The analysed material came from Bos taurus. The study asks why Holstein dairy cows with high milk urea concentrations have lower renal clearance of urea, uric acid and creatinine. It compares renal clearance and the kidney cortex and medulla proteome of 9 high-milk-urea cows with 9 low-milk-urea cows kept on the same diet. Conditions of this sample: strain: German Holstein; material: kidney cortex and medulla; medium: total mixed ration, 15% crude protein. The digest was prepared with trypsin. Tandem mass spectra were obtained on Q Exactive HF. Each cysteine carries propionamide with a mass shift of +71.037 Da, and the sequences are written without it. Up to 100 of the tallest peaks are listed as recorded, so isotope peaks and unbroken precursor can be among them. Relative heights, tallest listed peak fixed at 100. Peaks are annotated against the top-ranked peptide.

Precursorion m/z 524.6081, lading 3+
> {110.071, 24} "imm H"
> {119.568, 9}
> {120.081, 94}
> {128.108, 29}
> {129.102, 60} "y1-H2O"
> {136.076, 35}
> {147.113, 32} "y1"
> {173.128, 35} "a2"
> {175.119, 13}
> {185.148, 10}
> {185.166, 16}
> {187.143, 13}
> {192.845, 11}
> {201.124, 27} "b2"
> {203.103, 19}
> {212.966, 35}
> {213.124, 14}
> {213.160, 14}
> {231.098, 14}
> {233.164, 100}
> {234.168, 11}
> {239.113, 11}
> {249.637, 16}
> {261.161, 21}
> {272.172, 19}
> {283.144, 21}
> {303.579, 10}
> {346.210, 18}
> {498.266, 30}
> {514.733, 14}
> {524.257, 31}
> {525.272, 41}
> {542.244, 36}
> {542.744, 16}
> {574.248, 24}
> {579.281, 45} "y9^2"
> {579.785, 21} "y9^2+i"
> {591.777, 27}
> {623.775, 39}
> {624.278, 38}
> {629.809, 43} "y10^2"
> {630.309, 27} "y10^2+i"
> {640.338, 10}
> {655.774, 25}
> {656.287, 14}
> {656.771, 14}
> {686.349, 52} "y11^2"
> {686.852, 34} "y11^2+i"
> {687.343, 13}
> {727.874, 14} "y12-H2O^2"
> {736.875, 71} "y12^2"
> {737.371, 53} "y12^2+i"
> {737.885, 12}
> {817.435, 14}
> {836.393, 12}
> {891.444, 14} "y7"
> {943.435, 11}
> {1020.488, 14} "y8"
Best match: VTLTHEEEACLKK, probability 0.99
Theoretical neutral mass: 1570.8025 Da; Error: -0.0 ppm; Share of listed intensity explained: 37%; Backbone bonds with an ion: 7 of 12; Stretches of unproven order: E7-K12